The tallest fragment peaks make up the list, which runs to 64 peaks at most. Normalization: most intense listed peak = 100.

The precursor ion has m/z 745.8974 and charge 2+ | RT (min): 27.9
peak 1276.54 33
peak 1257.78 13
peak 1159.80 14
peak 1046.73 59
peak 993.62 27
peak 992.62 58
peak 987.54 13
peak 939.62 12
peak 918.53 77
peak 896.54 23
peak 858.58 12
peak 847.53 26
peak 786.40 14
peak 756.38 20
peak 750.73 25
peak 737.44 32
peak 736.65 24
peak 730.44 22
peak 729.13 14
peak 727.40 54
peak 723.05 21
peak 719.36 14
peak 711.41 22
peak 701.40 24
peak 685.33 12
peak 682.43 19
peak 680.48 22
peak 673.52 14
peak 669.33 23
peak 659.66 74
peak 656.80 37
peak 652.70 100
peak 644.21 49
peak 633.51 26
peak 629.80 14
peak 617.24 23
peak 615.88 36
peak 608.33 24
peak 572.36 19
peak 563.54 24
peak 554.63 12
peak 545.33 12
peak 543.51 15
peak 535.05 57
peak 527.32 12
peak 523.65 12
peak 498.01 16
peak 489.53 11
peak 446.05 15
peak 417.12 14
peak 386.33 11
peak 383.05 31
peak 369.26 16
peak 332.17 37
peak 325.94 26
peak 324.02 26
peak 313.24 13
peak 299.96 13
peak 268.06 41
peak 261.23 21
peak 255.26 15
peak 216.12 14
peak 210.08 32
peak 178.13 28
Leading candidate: MEALKADVTQGLSK, probability 99%
Modified residues: none | Molecular formula: C63H111N17O22S | Monoisotopic mass: 1489.7810 Da | Precursor error: -0.5 ppm | Share of listed intensity explained: 27% | Cleavages seen: 8 of 13 | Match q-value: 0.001 | Order not shown by the fragments: D7-V8, T9-L12, S13-K14
Interpreted peaks:
216.12 y2-H2O
261.23 b2
332.17 b3
386.33 y4-H2O
417.12 a4
545.33 a5
615.88 y12²⁺
633.51 y6
644.21 b6
680.48 y13²⁺
847.53 y8
858.58 b8
918.53 y9
1046.73 y10
1159.80 y11
1257.78 b12

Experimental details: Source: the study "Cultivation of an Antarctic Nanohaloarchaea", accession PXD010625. The sample: run type: fraction series; organism: Candidatus Nanohaloarchaeum antarcticus with Halorubrum lacusprofundi (enrichment co-culture); material: cells (whole cell protein extract); extract: SDS-PAGE gel slice, in-gel trypsin digest; fraction: gel slice above 315 kDa. The enzyme used for digestion was trypsin. The measurements were made on Orbitrap Fusion Lumos. MS2 resolution: low (0.5 m/z tolerance).